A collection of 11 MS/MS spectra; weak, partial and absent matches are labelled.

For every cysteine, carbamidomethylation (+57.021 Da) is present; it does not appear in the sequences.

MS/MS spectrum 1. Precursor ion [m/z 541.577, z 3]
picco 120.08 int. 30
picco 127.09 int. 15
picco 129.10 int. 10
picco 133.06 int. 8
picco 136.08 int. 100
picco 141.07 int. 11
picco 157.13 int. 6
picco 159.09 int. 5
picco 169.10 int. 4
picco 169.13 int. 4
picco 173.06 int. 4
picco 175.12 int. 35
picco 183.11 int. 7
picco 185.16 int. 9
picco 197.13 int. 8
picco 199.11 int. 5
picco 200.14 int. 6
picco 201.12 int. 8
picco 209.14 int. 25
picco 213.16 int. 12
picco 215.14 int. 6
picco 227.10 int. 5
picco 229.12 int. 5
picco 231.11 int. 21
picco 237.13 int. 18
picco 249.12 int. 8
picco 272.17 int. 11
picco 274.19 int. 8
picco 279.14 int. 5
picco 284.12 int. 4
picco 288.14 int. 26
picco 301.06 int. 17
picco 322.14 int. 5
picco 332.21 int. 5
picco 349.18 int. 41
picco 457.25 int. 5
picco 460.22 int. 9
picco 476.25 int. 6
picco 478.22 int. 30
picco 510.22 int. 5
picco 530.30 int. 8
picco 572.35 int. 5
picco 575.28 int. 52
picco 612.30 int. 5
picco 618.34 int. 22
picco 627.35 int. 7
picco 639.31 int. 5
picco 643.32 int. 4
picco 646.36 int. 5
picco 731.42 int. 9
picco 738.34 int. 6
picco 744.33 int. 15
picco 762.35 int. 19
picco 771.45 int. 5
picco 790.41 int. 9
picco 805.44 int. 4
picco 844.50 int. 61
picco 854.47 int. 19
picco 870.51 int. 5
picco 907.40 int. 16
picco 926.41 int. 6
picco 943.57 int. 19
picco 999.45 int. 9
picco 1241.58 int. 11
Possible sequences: none found
Measured neutral mass: 1621.709 Da

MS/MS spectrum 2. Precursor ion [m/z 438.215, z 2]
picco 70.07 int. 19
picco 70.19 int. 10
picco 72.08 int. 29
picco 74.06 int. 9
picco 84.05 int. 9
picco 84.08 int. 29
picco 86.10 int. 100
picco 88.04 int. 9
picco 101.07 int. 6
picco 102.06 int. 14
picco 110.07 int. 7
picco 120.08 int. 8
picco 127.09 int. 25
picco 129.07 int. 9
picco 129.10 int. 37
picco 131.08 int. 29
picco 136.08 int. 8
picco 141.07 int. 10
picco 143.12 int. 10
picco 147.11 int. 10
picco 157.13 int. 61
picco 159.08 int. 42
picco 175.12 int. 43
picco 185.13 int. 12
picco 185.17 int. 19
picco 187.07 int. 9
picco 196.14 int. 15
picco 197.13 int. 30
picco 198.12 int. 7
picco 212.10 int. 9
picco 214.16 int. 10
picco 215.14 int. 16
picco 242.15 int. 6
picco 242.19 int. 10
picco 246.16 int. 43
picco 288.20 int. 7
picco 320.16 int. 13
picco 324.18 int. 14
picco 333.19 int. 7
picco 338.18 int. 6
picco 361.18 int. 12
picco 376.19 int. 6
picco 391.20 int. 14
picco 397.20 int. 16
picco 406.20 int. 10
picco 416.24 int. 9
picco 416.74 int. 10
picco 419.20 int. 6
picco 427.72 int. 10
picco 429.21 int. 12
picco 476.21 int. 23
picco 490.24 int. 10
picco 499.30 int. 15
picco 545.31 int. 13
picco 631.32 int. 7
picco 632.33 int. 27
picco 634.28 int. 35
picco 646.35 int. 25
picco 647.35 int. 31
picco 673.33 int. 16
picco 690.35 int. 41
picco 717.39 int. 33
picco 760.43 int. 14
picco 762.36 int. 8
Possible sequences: {"QLSADDAR": "80%"}
Measured neutral mass: 874.415 Da
Fragment ions:
mz,ion
84.05,imm(Q-NH3)
86.10,imm(L/I)
88.04,imm(D)
101.07,a1
175.12,y1
214.16,a2
242.15,b2
246.16,y2
361.18,y3
429.21,p-H2O^2
476.21,y4
634.28,y6

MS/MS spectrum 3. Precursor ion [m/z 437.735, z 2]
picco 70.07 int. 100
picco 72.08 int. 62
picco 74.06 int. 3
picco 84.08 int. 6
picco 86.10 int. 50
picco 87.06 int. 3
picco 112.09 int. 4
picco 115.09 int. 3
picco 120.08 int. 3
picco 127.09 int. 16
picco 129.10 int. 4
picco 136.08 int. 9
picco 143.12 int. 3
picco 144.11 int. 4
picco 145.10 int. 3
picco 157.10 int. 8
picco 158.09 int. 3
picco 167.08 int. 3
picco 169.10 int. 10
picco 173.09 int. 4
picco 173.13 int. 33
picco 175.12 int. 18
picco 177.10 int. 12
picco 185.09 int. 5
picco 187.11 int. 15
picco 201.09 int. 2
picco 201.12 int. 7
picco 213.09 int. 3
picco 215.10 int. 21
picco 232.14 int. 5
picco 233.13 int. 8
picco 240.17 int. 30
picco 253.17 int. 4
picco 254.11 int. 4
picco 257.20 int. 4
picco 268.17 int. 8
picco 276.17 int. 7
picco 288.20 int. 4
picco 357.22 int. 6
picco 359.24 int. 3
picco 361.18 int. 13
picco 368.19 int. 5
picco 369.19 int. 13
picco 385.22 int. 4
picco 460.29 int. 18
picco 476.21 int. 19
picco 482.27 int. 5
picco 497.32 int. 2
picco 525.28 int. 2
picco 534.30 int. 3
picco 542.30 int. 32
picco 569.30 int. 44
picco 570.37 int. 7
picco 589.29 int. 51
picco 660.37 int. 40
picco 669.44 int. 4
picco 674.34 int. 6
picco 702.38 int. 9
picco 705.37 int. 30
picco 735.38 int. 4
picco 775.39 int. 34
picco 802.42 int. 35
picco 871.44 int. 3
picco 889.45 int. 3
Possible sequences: {"VDAETALR": "90%"}
Formula: C36H63N11O14 | Matched intensity: 31% | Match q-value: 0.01 | Measured neutral mass: 873.455 Da
Fragment ions:
mz,ion
72.08,imm(V)
74.06,imm(T)
86.10,imm(L/I)
112.09,imm(R-NH3)
158.09,y1-NH3
175.12,y1
187.11,a2
215.10,b2
288.20,y2
359.24,y3
460.29,y4
660.37,y6
775.39,y7

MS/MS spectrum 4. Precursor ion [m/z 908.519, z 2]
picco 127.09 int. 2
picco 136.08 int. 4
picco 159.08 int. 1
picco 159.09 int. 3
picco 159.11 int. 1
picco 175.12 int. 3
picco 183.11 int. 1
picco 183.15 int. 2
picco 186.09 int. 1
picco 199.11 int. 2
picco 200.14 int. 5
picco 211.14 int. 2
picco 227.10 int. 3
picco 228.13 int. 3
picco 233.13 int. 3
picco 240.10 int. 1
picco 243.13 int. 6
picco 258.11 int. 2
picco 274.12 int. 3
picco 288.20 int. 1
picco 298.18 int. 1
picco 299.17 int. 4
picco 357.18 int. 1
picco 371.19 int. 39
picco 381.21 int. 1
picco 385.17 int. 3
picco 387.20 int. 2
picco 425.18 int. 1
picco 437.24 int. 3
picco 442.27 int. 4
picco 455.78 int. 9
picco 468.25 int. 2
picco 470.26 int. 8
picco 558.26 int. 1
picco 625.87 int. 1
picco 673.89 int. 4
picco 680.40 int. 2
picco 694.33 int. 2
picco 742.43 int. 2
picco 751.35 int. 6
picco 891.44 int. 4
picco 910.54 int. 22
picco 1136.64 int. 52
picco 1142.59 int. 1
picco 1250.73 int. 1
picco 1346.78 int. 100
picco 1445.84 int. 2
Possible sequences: {"IEQVPLPEPGAGQVLLR": "90%"}
Formula: C82H138N22O24 | Matched intensity: 85% | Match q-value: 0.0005 | Measured neutral mass: 1815.023 Da
Fragment ions:
mz,ion
175.12,y1
183.15,int(PL-CO)
186.09,int(GQ)
199.11,int(PE-CO)
200.14,int(QV-CO)
211.14,int(PL)
227.10,int(PE)
228.13,int(QV)
240.10,int(EQ-H2O)
243.13,b2
258.11,int(EQ)
288.20,y2
357.18,int(EQV)
371.19,b3
437.24,int(PLPE)
442.27,a4
455.78,y9^2
470.26,b4
673.89,y13^2
680.40,b6
910.54,y9
1136.64,y11
1346.78,y13
1445.84,y14

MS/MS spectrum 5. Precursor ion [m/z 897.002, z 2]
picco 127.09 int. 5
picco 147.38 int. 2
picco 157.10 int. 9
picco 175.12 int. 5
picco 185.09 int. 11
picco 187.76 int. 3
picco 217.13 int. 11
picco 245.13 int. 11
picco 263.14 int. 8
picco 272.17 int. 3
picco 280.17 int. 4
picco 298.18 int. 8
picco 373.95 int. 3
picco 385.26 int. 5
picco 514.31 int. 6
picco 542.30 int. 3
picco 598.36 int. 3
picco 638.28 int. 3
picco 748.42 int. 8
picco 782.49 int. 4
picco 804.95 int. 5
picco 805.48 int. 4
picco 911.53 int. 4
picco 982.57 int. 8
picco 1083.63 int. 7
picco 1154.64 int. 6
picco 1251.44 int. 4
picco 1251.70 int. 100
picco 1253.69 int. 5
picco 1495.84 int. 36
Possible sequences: {"SPLPFPATAEALAAALPR": "99%"}
Formula: C83H133N21O23 | Matched intensity: 87% | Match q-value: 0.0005 | Measured neutral mass: 1791.989 Da
Fragment ions:
mz,ion
157.10,a2
175.12,y1
185.09,b2
217.13,int(PF-CO)
245.13,int(PF)
272.17,y2
280.17,b3-H2O
298.18,b3
385.26,y3
514.31,a5
542.30,b5
598.36,y6
748.42,y15^2
782.49,y8
804.95,y16^2
911.53,y9
982.57,y10
1083.63,y11
1154.64,y12
1251.70,y13
1495.84,y15

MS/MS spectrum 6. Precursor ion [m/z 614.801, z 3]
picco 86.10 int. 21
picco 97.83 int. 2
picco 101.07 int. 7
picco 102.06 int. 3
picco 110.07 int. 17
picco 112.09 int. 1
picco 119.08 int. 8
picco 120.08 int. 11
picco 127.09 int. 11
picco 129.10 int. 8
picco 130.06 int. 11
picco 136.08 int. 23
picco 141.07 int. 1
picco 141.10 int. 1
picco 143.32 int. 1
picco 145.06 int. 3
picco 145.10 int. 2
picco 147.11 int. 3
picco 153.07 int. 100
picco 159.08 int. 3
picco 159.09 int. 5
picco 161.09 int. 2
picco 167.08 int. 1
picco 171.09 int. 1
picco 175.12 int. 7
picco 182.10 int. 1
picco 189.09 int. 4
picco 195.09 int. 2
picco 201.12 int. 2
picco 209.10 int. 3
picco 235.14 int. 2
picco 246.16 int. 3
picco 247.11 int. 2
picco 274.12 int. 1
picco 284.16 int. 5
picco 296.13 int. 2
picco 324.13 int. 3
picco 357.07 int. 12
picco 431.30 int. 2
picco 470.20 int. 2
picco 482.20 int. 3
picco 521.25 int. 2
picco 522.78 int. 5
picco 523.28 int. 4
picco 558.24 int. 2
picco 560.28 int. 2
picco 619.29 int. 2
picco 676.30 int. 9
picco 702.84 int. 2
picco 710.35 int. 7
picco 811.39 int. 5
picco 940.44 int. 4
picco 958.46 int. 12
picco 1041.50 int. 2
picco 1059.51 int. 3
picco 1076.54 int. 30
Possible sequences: none found
Measured neutral mass: 1841.381 Da

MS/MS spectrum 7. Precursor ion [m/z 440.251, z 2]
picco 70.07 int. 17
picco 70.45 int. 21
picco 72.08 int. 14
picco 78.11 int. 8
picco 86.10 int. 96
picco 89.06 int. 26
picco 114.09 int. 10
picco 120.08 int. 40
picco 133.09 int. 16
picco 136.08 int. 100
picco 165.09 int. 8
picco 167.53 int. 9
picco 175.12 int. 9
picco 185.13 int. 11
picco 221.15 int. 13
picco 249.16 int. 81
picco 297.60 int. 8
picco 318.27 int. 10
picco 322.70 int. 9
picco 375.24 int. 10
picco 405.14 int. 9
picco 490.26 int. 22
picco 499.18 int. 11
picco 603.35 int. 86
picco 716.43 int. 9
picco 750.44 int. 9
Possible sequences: no reliable match
Measured neutral mass: 878.487 Da

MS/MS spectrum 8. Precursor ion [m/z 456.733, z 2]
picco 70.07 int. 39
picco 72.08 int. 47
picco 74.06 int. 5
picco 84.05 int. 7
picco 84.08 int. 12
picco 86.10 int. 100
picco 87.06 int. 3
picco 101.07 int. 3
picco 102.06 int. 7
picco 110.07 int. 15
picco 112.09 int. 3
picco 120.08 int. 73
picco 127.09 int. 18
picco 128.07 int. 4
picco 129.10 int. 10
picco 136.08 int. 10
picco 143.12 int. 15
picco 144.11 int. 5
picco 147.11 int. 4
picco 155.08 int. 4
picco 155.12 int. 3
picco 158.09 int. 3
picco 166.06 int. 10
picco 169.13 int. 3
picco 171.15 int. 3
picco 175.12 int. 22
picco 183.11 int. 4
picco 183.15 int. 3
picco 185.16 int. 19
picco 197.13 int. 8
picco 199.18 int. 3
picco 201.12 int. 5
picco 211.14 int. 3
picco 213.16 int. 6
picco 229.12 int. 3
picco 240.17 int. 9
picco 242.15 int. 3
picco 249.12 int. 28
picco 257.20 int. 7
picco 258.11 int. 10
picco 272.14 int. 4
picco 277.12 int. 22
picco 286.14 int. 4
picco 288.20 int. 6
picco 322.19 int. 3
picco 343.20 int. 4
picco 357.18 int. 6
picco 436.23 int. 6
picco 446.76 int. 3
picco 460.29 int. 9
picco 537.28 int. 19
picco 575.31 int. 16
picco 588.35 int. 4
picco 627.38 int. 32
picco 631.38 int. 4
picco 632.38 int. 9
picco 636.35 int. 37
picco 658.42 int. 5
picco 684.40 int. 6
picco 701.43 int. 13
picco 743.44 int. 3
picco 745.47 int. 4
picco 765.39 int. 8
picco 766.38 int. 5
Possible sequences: {"FEVTFNR": "90%"}
Formula: C42H61N11O12 | Matched intensity: 38% | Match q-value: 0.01 | Species: Pseudomonas aeruginosa | Measured neutral mass: 911.451 Da
Fragment ions:
mz,ion
72.08,imm(V)
74.06,imm(T)
84.05,imm(E-H2O)
87.06,imm(N)
102.06,imm(E)
112.09,imm(R-NH3)
120.08,imm(F)
158.09,y1-NH3
175.12,y1
249.12,a2
272.14,y2-NH3
277.12,b2
436.23,y3
537.28,y4
636.35,y5
765.39,y6

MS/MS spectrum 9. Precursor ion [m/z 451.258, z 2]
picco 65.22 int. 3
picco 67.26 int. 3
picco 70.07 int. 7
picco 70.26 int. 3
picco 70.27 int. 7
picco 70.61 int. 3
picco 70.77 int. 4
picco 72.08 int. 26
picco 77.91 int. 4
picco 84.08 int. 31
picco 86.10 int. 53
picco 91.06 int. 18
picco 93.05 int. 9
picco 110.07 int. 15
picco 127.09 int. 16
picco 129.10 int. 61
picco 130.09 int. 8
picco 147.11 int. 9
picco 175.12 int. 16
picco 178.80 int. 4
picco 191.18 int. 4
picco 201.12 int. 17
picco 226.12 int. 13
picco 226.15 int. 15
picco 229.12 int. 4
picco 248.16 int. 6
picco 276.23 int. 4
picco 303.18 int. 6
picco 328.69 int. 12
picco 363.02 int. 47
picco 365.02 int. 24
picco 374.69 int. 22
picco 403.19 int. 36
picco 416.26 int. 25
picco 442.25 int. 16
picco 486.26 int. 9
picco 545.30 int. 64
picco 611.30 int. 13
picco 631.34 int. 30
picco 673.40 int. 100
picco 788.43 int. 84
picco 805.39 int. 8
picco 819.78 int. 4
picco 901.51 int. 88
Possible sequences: {"LDKEIQR": "95%"}
Formula: C38H68N12O13 | Matched intensity: 55% | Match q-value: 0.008 | Species: Pseudomonas aeruginosa | Measured neutral mass: 900.501 Da
Fragment ions:
mz,ion
84.08,imm(K-NH3)
86.10,imm(L/I)
175.12,y1
201.12,a2
229.12,b2
303.18,y2
328.69,y5-NH3^2
416.26,y3
442.25,p-H2O^2
486.26,b4
545.30,y4
673.40,y5
788.43,y6
901.51,p

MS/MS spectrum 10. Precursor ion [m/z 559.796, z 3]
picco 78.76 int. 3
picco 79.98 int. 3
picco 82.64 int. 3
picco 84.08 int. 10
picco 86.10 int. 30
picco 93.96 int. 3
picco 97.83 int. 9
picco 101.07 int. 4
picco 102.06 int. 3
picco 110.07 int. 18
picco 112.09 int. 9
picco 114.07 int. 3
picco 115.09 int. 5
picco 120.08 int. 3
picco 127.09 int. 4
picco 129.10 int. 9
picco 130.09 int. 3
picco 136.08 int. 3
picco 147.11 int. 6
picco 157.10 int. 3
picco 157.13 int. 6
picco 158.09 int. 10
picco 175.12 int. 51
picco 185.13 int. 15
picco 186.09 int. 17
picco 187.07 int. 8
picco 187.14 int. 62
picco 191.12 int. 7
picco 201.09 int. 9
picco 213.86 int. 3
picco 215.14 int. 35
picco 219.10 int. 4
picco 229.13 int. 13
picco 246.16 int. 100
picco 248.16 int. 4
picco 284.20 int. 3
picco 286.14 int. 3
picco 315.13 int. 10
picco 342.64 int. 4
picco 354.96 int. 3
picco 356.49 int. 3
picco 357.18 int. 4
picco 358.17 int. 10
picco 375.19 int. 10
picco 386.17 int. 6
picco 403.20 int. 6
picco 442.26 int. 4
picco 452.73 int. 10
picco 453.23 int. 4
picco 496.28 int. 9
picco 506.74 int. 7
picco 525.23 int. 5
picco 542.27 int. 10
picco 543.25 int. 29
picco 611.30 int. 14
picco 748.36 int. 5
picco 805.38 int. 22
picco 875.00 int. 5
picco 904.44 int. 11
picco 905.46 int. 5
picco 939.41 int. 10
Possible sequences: no confident match
Measured neutral mass: 1676.366 Da

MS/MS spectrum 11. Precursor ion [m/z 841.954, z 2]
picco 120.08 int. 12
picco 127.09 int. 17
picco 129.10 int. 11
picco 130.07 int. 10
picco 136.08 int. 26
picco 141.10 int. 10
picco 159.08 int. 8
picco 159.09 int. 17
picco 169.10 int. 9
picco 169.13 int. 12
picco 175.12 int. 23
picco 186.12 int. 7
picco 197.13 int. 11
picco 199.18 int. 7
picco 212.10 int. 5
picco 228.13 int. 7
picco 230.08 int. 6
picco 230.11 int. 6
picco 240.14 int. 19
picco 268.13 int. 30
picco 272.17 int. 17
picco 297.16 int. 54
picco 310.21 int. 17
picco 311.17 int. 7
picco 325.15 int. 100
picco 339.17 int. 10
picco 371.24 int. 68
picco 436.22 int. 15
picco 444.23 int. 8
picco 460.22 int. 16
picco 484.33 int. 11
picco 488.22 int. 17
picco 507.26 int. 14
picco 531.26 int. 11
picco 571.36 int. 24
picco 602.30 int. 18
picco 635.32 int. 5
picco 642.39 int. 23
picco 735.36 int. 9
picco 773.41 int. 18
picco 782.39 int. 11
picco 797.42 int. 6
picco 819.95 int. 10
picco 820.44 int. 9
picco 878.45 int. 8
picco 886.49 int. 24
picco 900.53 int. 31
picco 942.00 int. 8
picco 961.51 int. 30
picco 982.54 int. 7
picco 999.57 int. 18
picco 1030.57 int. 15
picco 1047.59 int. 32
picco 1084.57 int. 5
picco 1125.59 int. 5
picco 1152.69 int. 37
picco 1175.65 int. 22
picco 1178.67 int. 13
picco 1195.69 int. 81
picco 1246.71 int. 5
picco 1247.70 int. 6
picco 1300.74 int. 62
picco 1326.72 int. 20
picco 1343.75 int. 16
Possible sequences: unidentified
Measured neutral mass: 1681.893 Da

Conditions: Source organism: Pseudomonas aeruginosa BWHPSA046. The protease used was trypsin. The instrument was Q Exactive Plus. These are deconvoluted peaks, so an ion of higher charge, the precursor included, can appear at its 1+ m/z.